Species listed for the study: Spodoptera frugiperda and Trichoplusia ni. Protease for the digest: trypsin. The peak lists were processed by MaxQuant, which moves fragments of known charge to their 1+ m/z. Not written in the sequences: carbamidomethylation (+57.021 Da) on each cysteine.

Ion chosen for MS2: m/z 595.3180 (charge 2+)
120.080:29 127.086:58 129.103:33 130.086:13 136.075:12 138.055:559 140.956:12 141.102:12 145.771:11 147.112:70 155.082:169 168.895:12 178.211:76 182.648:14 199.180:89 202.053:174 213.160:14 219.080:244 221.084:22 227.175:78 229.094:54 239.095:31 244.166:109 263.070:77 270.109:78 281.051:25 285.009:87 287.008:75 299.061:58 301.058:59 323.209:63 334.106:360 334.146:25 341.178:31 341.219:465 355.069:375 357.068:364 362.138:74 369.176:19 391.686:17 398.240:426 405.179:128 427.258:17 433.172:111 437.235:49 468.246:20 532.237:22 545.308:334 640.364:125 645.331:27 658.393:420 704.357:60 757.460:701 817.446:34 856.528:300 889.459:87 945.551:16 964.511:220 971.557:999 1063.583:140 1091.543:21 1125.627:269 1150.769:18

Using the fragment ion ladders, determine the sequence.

For precursor m/z 595.3180 and charge 2+: neutral mass 1188.621 Da.

Reading from the C-terminal end, the y series starts at water plus a proton (19.018):
y1 147.112: +128.094 = K
y2 244.166: +97.054 = P
y3 341.219: +97.053 = P
y4 398.240: +57.021 = G
y5 545.308: +147.068 = F
y6 658.393: +113.085 = L/I
y7 757.460: +99.067 = V
y8 856.528: +99.068 = V
y9 971.557: +115.029 = D
Last y -> MH+ (whole peptide): 218.07 = possibly A + M(+15.99), or M + S (order not shown)

Starting from a proton (1.007), the b series reads from the N-terminus:
b2 219.080: +218.073 = possibly A + M(+15.99), or M + S (order not shown)
b3 334.106: +115.026 = D
b4 433.172: +99.066 = V
b6 645.331: +212.159 = possibly L/I + V (order not shown)

Together the steps give <gap 218.073>DVVLFGPPK, with each open stretch written as its mass. I and L are not distinguished.

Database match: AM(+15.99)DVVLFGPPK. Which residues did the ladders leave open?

- AM(+15.99): calculated 218.073, observed 218.073
Calculated mass 1188.621 Da; observed 1188.621 Da.

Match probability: 0.99
Interpreted peaks: 147.112 is y(1)+ +K, 244.166 is y(2)+ +P, 341.219 is y(3)+ +P, 398.240 is y(4)+ +G, 545.308 is y(5)+ +F, 658.393 is y(6)+ +L, 757.460 is y(7)+ +V, 856.528 is y(8)+ +V, 971.557 is y(9)+ +D, 219.080 is b(2)+ +AM(+15.99), 334.106 is b(3)+ +D, 433.172 is b(4)+ +V, 645.331 is b(6)+ +VL, 129.103 is y(1)-H2O+, 130.086 is y(1)-NH3+, 323.209 is y(3)-H2O+, 155.082 is b(2)-CH4SO+, 270.109 is b(3)-CH4SO+, 369.176 is b(4)-CH4SO+, 468.246 is b(5)-CH4SO+, 405.179 is a(4)+, 213.160 is int VL, 263.070 is int M(+15.99)D, 362.138 is int M(+15.99)DV, 427.258 is int DVVL, 120.080 is Imm-F